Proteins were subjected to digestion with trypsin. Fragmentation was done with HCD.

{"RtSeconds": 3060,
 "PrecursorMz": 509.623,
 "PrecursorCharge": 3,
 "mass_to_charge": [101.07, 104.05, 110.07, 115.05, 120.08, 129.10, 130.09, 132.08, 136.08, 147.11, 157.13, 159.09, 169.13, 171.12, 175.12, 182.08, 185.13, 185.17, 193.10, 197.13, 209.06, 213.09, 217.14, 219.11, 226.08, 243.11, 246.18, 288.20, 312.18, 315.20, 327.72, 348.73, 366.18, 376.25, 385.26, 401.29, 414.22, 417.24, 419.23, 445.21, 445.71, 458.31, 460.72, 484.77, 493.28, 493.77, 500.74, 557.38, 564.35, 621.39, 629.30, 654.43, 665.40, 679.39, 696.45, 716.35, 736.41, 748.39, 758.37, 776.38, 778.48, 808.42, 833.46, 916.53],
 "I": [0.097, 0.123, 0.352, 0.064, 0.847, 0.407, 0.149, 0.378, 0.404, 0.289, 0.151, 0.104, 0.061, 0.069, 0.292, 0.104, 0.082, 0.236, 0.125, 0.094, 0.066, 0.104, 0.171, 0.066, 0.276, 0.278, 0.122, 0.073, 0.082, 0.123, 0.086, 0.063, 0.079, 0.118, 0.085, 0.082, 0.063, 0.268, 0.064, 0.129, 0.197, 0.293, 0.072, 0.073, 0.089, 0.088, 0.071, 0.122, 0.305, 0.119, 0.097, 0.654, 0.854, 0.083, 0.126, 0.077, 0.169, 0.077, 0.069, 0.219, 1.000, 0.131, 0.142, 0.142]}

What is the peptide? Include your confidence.
LYHTNFPPVVALR (confident, 99%)

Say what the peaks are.
imm(F) at 120.08, y6 at 654.43, imm(Y) at 136.08, imm(H) at 110.07, y4 at 458.31, y1 at 175.12, b6 at 776.38, y5 at 557.38, y7++ at 376.25, b5 at 629.30, y6++ at 327.72, y2 at 288.20, b6-H2O at 758.37, b3 at 414.22